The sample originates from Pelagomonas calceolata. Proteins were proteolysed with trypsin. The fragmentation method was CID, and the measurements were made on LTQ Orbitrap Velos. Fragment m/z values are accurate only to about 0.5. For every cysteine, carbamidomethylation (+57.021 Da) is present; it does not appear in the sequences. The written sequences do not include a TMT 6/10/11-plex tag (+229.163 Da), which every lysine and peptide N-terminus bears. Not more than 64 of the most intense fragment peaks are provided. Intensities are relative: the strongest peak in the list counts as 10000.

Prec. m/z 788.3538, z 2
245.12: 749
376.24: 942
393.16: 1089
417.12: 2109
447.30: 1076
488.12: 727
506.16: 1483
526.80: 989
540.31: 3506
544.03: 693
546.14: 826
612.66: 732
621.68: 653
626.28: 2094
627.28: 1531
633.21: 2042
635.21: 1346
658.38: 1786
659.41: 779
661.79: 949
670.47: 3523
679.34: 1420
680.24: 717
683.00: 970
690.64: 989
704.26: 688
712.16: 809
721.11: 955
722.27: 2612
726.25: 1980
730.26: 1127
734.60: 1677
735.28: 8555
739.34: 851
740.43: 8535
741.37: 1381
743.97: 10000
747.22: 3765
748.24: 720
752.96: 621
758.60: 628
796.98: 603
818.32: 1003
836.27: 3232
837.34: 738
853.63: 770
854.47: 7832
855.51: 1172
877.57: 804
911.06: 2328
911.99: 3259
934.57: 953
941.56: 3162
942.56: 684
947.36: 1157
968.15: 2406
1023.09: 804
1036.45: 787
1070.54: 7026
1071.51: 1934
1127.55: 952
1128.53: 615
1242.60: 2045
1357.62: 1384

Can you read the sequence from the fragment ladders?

The precursor at m/z 788.3538, charge 2+, has a neutral mass of 1574.693 Da.

For the y series, read from the C-terminus and start from water plus a proton (19.018):
y ion 506.16: +487.14 = an unassigned stretch
y ion 635.21: +129.05 = E
y ion 722.27: +87.06 = S
y ion 836.27: +114.00 = N
y ion 1036.45: +200.18 = a gap that fits A + E, or L/I + S, or T + V (order open)
Last y ion to MH+: 539.25 = a gap that fits F + Y, or M(+15.99) + Y, after taking off the terminal +229.16 (order open)

b ions: N-terminus first, starting mass one proton (1.007):
b1 393.16: +392.15 = Y with the terminal +229.16
b2 540.31: +147.15 = F
b4 740.43: +200.12 = a gap that fits A + E, or L/I + S, or T + V (order open)
b5 854.47: +114.04 = N
b6 941.56: +87.09 = S
b7 1070.54: +128.98 = E
b8 1127.55: +57.01 = G
b9 1242.60: +115.05 = D
b10 1357.62: +115.02 = D
The whole peptide (MH+ - H2O) lies 200.07 above the last b ion, matching a gap that fits A + E, or L/I + S, or T + V (order open)

The steps fix YF[200.12 Da]NSEGDD[200.07 Da], where a mass stands for residues that they leave open.

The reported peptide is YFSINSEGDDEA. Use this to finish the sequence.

- SI: calculated 200.116, observed 200.12
- EA: calculated 200.080, observed 200.07
The whole peptide comes to 1574.694 Da, against 1574.693 measured.

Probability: 0.99
Peak annotations: 393.16 [b1], 488.12 [y5-H2O], 506.16 [y5], 540.31 [b2], 635.21 [y6], 704.26 [y7-H2O], 722.27 [y7], 740.43 [b4], 741.37 [b4 isotope], 818.32 [y8-H2O], 836.27 [y8], 854.47 [b5], 855.51 [b5 isotope], 941.56 [b6], 942.56 [b6 isotope], 1036.45 [y10], 1070.54 [b7], 1071.51 [b7 isotope], 1127.55 [b8], 1128.53 [b8 isotope], 1242.60 [b9], 1357.62 [b10]